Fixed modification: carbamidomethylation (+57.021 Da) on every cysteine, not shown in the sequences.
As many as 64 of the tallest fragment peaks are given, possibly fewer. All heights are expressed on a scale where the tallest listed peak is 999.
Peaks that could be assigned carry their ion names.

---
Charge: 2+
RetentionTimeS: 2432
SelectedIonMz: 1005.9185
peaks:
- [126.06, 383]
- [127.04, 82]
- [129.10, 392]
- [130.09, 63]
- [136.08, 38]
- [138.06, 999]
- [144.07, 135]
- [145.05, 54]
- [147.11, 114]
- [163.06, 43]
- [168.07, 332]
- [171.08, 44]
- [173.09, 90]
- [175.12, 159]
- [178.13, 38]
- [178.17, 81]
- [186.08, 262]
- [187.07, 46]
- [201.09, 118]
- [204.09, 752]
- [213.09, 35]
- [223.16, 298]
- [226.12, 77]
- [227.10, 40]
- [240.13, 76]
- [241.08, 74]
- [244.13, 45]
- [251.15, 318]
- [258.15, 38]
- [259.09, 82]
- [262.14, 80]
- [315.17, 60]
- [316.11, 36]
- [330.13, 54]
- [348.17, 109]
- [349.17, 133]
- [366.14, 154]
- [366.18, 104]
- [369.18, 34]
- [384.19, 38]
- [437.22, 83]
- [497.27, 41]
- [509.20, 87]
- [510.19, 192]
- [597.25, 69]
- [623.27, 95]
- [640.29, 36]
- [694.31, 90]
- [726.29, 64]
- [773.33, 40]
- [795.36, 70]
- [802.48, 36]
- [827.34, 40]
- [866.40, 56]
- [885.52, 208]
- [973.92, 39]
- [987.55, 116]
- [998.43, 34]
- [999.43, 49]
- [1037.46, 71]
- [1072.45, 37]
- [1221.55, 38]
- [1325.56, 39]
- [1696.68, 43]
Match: no confident match
Observed mass: 2009.822 Da

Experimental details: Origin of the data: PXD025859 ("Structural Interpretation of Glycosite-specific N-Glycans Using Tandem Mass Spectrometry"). The sample: organism: Mus musculus; material: brain; treatment: sialidase. enzyme=trypsin. MS2 spectra: HCD, acquired on Orbitrap Fusion Lumos.